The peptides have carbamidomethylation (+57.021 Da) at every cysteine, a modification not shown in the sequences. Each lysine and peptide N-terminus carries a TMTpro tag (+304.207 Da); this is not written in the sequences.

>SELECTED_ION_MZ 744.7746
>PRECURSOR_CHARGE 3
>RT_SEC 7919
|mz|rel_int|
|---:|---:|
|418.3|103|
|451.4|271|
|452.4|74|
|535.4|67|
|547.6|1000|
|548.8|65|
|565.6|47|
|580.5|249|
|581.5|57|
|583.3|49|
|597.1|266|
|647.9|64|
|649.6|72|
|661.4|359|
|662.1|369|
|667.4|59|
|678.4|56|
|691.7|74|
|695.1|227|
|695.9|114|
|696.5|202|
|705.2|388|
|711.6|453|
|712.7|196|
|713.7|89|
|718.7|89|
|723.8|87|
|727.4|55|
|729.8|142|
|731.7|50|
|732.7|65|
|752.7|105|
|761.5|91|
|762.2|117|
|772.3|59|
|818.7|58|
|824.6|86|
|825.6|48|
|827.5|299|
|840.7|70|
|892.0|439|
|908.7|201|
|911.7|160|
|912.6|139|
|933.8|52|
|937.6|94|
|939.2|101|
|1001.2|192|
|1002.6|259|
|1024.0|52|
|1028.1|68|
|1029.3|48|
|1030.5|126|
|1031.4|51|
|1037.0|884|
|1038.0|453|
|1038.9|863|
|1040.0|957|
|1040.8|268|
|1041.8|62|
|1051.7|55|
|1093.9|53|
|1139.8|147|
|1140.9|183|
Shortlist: {"IKQDVESLMEK": "99%"}
Modified residues: only the fixed ones | Chemical formula: C80[13C]21H173N17[15N]6O29S | Explained intensity: 39% | Cleavages seen: 8 of 10 | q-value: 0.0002 | Protein match: Coiled-coil domain-containing protein 91 (CCDC91, Q7Z6B0) | Position in protein: 155-165 | Taxon: Homo sapiens | Residues the ladder does not order: K2-D4
Peak annotations:
451.4	y1
580.5	y2
711.6	y3
824.6	y4
911.7	y5
1139.8	y7
418.3	b1
1093.9	b4
547.6	b4++
597.1	b5++
661.4	b6++
705.2	b7++
761.5	b8++
827.5	b9++
892.0	b10++
752.7	b8-H2O++
452.4	y1 13C
581.5	y2 13C
712.7	y3 13C
825.6	y4 13C

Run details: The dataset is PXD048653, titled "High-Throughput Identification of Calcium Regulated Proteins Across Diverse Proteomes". The biological source of the sample is Homo sapiens. Sample conditions: strain: HEK293T; material: cell lysate, soluble fraction after heating; treatment: thermal gradient 42-62 °C (PISA). Protease used: trypsin. Instrument = Orbitrap Eclipse; fragmentation = CID. Fragment m/z values are accurate only to about 0.5.